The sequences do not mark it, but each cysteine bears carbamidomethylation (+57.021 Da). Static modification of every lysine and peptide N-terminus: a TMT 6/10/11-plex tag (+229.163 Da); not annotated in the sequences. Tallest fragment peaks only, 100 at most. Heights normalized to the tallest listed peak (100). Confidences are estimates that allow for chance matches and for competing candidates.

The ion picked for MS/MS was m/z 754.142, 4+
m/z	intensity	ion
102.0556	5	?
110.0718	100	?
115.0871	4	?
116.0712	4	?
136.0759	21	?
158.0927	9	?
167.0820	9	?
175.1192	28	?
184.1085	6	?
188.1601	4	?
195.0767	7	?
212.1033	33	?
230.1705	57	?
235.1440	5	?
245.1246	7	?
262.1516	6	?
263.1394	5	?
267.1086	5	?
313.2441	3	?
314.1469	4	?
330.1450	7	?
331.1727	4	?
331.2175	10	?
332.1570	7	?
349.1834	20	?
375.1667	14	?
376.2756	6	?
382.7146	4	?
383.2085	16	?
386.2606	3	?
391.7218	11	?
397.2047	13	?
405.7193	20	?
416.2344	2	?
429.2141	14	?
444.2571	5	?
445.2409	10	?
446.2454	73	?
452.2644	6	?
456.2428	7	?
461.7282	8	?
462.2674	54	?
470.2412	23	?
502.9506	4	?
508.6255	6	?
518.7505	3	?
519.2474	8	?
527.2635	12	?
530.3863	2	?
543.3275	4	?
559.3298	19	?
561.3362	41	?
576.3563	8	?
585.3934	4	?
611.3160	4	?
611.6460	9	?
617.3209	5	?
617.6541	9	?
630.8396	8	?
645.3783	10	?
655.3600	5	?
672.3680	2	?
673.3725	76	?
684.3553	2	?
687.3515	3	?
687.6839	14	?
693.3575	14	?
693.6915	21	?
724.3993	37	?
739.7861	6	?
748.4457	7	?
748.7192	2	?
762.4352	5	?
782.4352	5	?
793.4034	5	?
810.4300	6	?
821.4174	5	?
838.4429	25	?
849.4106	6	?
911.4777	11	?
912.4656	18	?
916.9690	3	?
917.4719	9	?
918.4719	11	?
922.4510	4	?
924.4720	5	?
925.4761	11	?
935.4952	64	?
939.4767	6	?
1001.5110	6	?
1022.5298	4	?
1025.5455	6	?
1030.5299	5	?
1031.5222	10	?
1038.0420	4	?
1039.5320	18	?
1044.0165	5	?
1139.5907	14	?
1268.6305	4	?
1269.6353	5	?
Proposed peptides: none found
Measured neutral mass: 3012.539 Da

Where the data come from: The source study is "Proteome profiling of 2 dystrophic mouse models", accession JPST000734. organism=Mus musculus. The sample: strain: C57BL/6 background; material: tibialis anterior muscle; health: mixed: healthy and Duchenne muscular dystrophy models; time: 80 weeks of age; multiplexed genotypes: wild type, mdx, mdx52 (3 mice each); fraction: IEF fraction 51. The digesting enzyme was trypsin. Instrument: Q Exactive (fragmentation by HCD).